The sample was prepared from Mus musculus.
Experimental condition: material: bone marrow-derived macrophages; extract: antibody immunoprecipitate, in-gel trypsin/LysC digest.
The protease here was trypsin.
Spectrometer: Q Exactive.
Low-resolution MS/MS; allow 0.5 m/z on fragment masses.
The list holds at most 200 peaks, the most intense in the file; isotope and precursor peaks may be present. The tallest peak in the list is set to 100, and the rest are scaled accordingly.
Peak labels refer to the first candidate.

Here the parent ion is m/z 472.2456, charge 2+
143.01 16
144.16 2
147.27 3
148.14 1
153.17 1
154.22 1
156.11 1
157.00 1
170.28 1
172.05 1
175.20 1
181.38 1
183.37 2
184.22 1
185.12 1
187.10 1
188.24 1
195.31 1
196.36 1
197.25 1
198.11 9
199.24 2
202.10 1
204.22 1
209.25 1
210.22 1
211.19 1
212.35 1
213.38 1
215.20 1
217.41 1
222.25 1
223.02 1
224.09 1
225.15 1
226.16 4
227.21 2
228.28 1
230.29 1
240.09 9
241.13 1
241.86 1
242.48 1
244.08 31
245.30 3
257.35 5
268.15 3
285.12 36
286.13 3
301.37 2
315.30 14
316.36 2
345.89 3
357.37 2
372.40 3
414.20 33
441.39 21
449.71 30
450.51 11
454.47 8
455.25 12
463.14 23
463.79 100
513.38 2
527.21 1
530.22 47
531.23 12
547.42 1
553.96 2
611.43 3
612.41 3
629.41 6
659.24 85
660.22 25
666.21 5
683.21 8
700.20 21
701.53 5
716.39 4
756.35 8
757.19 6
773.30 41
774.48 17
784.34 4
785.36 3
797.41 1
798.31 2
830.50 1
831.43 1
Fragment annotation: 244.08 (y2), 315.30 (y3), 530.22 (y5), 659.24 (y6), 773.30 (y7), 285.12 (b2), 414.20 (b3), 700.20 (b6), 226.16 (y2-H2O), 756.35 (y7-NH3), 268.15 (b2-NH3), 683.21 (b6-NH3), 143.01 (a1), 463.14 (parent-H2O^2), 531.23 (y5 iso1), 660.22 (y6 iso1), 774.48 (y7 iso1)
Leading candidate: (cam)-LNESQAPK (0.70)